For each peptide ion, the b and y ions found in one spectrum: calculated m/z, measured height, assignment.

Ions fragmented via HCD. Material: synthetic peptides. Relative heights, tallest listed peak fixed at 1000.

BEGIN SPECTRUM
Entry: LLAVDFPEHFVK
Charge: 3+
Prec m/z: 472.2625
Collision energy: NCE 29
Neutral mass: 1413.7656
(147.1128,190) (y1)
(227.1754,740) (b2)
(246.1812,80) (y2)
(265.6579,20) (y4 2+)
(298.2125,140) (b3)
(378.7056,450) (y6 2+)
(393.2496,120) (y3)
(452.2398,410) (y7 2+)
(509.7533,260) (y8 2+)
(512.3079,30) (b5)
(530.3085,170) (y4)
(559.2875,280) (y9 2+)
(594.8060,510) (y10 2+)
(651.3481,120) (y11 2+)
(659.3511,90) (y5)
(756.4039,1000) (y6)
(885.4716,10) (b8)
(903.4723,280) (y7)
(1018.4993,650) (y8)
(1117.5676,70) (y9)
(1188.6047,20) (y10)
END SPECTRUM

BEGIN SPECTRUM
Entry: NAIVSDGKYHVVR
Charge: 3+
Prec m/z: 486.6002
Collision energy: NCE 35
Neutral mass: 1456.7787
(175.1190,663) (y1)
(186.0873,819) (b2)
(255.6610,60) (y4 2+)
(274.1874,229) (y2)
(299.1714,470) (b3)
(337.1927,60) (y5 2+)
(373.2558,265) (y3)
(401.2401,145) (y6 2+)
(429.7509,542) (y7 2+)
(487.2643,1000) (y8 2+)
(510.3147,578) (y4)
(530.7803,819) (y9 2+)
(580.3146,590) (y10 2+)
(636.8566,96) (y11 2+)
(642.3408,48) (b12 2+)
(672.3751,24) (y12 2+)
(673.3780,603) (y5)
(801.4730,72) (y6)
(858.4944,169) (y7)
(973.5214,96) (y8)
(1060.5535,229) (y9)
(1159.6218,24) (y10)
END SPECTRUM

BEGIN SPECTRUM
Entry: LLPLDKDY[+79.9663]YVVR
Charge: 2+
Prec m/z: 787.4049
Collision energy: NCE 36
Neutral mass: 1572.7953
(175.1190,280) (y1)
(227.1754,100) (b2)
(274.1874,100) (y2)
(324.2282,30) (b3)
(373.2558,60) (y3)
(511.7390,180) (y7 2+)
(536.3191,80) (y4)
(569.2524,330) (y8 2+)
(625.7945,280) (y9 2+)
(674.3209,1000) (y10 2+)
(730.8629,70) (y11 2+)
(779.3488,340) (y5)
(894.3757,440) (y6)
(1022.4707,430) (y7)
(1137.4976,490) (y8)
(1250.5817,190) (y9)
(1347.6344,240) (y10)
END SPECTRUM

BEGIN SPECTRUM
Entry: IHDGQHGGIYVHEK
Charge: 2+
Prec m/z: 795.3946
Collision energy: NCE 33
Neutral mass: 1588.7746
(147.1128,40) (y1)
(251.1503,890) (b2)
(276.1554,330) (y2)
(366.1772,590) (b3)
(413.2143,870) (y3)
(423.1987,90) (b4)
(458.2252,70) (b9 2+)
(512.2827,210) (y4)
(520.2696,120) (y9 2+)
(539.7569,170) (b10 2+)
(551.2573,300) (b5)
(589.2911,170) (b11 2+)
(612.8096,140) (y11 2+)
(657.8206,450) (b12 2+)
(670.3231,550) (y12 2+)
(675.3461,280) (y5)
(688.3162,240) (b6)
(722.3419,440) (b13 2+)
(738.8525,1000) (y13 2+)
(745.3376,80) (b7)
(802.3591,120) (b8)
(845.4516,160) (y7)
(902.4730,470) (y8)
(915.4431,270) (b9)
(1039.5320,460) (y9)
(1078.5065,480) (b10)
(1177.5748,700) (b11)
(1224.6119,460) (y11)
(1314.6338,140) (b12)
(1339.6389,610) (y12)
END SPECTRUM